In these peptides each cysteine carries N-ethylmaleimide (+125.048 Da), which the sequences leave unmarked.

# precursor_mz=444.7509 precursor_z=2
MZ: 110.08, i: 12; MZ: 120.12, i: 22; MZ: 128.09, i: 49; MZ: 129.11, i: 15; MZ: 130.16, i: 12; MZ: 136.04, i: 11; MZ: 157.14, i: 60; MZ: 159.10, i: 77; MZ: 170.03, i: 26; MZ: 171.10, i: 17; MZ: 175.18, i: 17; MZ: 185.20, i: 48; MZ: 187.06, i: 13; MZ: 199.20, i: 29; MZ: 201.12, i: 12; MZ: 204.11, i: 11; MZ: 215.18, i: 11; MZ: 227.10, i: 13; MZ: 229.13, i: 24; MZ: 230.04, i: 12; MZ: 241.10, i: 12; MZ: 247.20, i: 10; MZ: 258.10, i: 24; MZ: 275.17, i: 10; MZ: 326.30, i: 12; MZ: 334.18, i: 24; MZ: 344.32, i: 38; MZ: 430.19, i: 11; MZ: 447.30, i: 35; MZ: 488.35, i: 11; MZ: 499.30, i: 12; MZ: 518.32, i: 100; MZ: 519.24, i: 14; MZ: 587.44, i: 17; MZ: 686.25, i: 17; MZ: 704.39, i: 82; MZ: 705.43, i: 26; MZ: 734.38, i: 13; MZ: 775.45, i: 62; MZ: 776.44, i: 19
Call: IAEGFVPR
P(correct): 0.95
Also possible: none
Mods: none | Molecular formula: C41H65N11O11 | Calculated monoisotopic mass: 887.4865 Da | Precursor mass error: +0.8 ppm | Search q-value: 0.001 | Neutral mass: 887.487 Da | Stretches of unproven order: E3-G4, F5-P7
Marked peaks:
mz,ion
120.12,immonium F
157.14,a2
175.18,y1
185.20,b2
518.32,y4
519.24,y4 iso1
704.39,y6
705.43,y6 iso1
775.45,y7
776.44,y7 iso1

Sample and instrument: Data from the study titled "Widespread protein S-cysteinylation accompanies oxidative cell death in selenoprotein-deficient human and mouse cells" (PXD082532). Species listed for the study: Homo sapiens and Mus musculus. Sample details: extract: in-gel tryptic digest. Cleavage enzyme: trypsin. Measured on Orbitrap Fusion Lumos (HCD). Fragment tolerance: 0.5 m/z.